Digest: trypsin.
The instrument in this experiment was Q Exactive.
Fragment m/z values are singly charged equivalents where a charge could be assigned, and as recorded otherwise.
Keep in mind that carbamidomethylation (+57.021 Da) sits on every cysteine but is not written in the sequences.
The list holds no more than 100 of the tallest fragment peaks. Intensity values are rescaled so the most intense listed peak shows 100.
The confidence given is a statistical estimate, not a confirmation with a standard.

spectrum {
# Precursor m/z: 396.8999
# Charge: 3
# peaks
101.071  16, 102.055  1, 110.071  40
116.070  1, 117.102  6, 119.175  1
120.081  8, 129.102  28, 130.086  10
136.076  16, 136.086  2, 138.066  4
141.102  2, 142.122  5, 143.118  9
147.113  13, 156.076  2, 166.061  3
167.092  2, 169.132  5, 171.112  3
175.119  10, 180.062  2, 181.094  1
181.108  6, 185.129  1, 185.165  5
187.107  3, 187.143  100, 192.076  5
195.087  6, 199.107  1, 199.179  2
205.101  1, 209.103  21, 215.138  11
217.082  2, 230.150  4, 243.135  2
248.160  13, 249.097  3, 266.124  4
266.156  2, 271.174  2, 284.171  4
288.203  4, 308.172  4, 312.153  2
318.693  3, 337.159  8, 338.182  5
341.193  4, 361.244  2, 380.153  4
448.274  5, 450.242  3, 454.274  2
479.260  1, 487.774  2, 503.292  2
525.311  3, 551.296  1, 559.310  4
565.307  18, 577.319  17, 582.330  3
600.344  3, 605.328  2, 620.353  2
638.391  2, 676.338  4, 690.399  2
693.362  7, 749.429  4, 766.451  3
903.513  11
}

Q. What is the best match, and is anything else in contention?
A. TLAHQLALGHK [very high, 99%]

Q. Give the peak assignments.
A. 101.071 is Imm-Q, 110.071 is Imm-H, 129.102 is y1-H2O+, 130.086 is y1-NH3+, 143.118 is LG-CO internal, 147.113 is y1+, 167.092 is GH-CO internal, 171.112 is LG internal, 181.108 is AH-CO internal, 185.129 is LA internal, 187.143 is a2+, 195.087 is GH internal, 209.103 is AH internal, 215.138 is b2+, 266.124 is HQ internal, 284.171 is y2+, 308.172 is LGH internal, 337.159 is AHQ internal, 341.193 is y3+, 450.242 is LAHQ internal, 454.274 is y4+, 479.260 is y9-NH3++, 487.774 is y9++, 525.311 is y5+, 551.296 is b5+, 638.391 is y6+, 749.429 is y7-NH3+, 766.451 is y7+, 903.513 is y8+

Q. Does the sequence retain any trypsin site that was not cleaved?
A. No, none.

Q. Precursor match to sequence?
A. The expected m/z is 396.8998, making the error +0.3 ppm.